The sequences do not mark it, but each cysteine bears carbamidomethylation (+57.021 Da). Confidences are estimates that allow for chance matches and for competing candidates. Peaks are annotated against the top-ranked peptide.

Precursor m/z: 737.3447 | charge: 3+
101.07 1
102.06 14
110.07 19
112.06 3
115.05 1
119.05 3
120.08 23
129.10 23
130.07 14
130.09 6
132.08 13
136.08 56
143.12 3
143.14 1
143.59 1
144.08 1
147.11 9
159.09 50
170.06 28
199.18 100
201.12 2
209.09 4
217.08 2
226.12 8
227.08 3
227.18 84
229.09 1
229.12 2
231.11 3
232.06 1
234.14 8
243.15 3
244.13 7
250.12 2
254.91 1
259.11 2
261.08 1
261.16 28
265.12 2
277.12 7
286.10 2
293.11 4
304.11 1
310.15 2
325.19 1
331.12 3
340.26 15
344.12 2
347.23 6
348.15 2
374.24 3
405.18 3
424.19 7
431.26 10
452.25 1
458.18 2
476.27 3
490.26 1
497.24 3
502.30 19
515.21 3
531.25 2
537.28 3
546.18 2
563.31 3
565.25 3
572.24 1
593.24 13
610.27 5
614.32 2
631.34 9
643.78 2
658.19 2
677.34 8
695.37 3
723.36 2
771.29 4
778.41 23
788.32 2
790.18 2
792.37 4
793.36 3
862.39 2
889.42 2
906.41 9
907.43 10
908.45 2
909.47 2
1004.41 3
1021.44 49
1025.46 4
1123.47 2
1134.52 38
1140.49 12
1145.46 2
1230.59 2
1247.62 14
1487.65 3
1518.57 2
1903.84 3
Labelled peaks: 136.08 -> imm Y; 159.09 -> imm W; 261.16 -> y2+; 120.08 -> imm F; 778.41 -> y7+; 129.10 -> y1-H2O+; 110.07 -> imm H; 502.30 -> y5+; 102.06 -> imm E; 1140.49 -> b11+; 431.26 -> y4+; 147.11 -> y1+; 631.34 -> y6+; 244.13 -> y2-NH3+; 130.09 -> y1-NH3+; 610.27 -> b6+; 792.37 -> b8-H2O+; 405.18 -> internal-FEAG; 1487.65 -> y13+; 331.12 -> internal-SEN; 243.15 -> y2-H2O+; 374.24 -> y3+; 723.36 -> b7+; 1123.47 -> b11-NH3+; 310.15 -> internal-TAH; 643.78 -> b12-NH3++; 286.10 -> internal-SSE-H2O; 348.15 -> internal-FEA; 614.32 -> y6-NH3+; 304.11 -> internal-SSE
Top hit: WGGTAHISSENYEFEAGINK
Estimated probability: 0.99
Next best: none close
Elemental formula: C98H140N26O33
Monoisotopic mass: 2209.0076 Da
Mass error: +2.1 ppm
Explained intensity: 39%
Backbone bonds with an ion: 10 of 19
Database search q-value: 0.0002
Source protein: Ribosomal subunit interface protein (TPE_1978, S5ZPA6)
Protein positions: 70-89
Order not shown by the fragments: W1-H6, S8-N11, Y12-E13
Likely interfering peptide: LIIIDNDNSELSK, 2+, precursor 737.39. Ions: 227.18 -> b2+; 234.14 -> y2+; 340.26 -> b3+; 347.23 -> y3+; 476.27 -> y4+; 563.31 -> y5+; 677.34 -> y6+; 906.41 -> y8+; 1021.44 -> y9+; 1134.52 -> y10+

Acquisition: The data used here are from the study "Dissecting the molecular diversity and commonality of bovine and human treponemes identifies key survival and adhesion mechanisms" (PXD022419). The sample: organism: Treponema pedis; material: cell pellet. The proteins had been digested by trypsin. MS/MS acquired on Q Exactive.